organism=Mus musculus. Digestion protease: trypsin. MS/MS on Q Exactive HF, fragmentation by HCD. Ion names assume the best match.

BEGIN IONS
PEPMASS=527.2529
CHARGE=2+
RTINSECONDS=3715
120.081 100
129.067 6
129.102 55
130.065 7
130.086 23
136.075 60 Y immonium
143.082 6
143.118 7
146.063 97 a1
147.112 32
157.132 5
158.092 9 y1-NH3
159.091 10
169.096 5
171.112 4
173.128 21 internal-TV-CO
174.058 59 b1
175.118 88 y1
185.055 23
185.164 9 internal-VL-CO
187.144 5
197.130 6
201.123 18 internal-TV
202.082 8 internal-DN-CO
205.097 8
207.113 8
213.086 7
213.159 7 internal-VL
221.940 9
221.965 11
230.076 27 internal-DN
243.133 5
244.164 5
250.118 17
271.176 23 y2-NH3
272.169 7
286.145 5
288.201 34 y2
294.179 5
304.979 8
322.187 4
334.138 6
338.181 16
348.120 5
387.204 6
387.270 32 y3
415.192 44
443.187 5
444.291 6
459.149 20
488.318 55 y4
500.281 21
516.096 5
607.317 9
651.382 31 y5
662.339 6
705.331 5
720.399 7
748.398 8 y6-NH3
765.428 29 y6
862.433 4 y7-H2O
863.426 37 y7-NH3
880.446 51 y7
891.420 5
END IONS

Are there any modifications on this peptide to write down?
Yes. Mods: acetylation on the N-terminus.

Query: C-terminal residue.
Arginine, R.

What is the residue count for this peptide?
Peptide length = 8 residues.

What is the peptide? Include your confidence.
[Acetyl]-MDNYTVLR
Assignment confidence: 0.99
Other candidates: none

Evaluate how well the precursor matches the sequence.
Referenced to the computed m/z of 527.2553, the error is -4.6 ppm.

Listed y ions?
y1, y2, y3, y4, y5, y6 and y7.

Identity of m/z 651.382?
m/z 651.382 corresponds to y5, i.e. the last 5 residues (YTVLR), charge 1+.